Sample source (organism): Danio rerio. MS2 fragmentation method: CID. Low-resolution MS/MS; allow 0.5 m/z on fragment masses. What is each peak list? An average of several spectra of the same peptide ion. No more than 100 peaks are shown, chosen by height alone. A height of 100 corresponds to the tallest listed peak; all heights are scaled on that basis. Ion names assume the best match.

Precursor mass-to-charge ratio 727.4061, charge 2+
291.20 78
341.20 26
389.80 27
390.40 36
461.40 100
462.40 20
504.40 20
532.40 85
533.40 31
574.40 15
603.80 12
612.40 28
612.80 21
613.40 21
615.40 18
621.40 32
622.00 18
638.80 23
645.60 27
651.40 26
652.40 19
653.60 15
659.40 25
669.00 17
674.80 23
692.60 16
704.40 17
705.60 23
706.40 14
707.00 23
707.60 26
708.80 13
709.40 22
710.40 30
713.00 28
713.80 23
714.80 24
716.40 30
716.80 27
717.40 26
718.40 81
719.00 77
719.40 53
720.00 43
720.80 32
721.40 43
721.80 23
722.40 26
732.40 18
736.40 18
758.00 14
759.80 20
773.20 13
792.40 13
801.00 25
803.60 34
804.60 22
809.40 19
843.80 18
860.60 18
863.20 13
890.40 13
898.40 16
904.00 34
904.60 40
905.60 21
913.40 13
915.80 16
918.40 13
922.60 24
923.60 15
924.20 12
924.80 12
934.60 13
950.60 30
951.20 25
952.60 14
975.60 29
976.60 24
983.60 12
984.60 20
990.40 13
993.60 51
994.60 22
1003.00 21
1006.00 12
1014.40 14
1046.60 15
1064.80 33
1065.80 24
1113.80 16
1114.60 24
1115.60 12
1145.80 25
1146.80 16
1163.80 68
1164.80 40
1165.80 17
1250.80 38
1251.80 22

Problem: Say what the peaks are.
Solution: {"291.20": "y3 +SGK", "390.40": "y4 +V", "461.40": "y5 +A", "532.40": "y6 +A", "645.60": "y7 +I", "732.40": "y8 +S", "803.60": "y9 +A", "950.60": "y10 +F", "1113.80": "y11 +Y", "621.40": "y12^2 +Q", "341.20": "b3 +VIQ", "504.40": "b4 +Y", "651.40": "b5 +F", "922.60": "b8 +ASI", "993.60": "b9 +A", "1064.80": "b10 +A", "1163.80": "b11 +V", "1250.80": "b12 +S", "704.40": "b6-H2O", "904.60": "b8-H2O", "975.60": "b9-H2O", "718.40": "precursor-H2O^2", "462.40": "y5 iso1", "533.40": "y6 iso1", "804.60": "y9 iso1", "923.60": "b8 iso1", "994.60": "b9 iso1", "1065.80": "b10 iso1", "1164.80": "b11 iso1", "1251.80": "b12 iso1"}

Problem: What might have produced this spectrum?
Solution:
1. VIQYFASIAAVSGK (99%)